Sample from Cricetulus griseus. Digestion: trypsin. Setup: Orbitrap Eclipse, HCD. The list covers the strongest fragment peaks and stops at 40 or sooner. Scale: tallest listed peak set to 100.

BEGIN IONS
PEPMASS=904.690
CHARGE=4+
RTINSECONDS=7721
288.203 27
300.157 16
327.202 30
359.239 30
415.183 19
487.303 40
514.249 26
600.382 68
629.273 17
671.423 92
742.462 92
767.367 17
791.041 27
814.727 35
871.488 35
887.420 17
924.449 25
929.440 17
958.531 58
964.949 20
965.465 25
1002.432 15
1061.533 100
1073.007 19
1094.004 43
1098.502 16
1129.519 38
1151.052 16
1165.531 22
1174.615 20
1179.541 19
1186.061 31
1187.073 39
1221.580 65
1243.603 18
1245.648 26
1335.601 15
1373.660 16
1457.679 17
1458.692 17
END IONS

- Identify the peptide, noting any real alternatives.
  LADDVDLEQVANETHGHVGADLAALCSEAALQAIR
Chance of being right: 99%

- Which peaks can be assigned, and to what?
  m/z 288.203: y2
m/z 359.239: y3
m/z 487.303: y4
m/z 600.382: y5
m/z 671.423: y6
m/z 742.462: y7
m/z 871.488: y8
m/z 958.531: y9
m/z 1061.533: y10
m/z 1174.615: y11
m/z 1245.648: y12
m/z 300.157: b3
m/z 415.183: b4
m/z 514.249: b5
m/z 629.273: b6
m/z 1094.004: b21^2
m/z 767.367: b22^3
m/z 1186.061: b23^2
m/z 791.041: b23^3
m/z 1221.580: b24^2
m/z 814.727: b24^3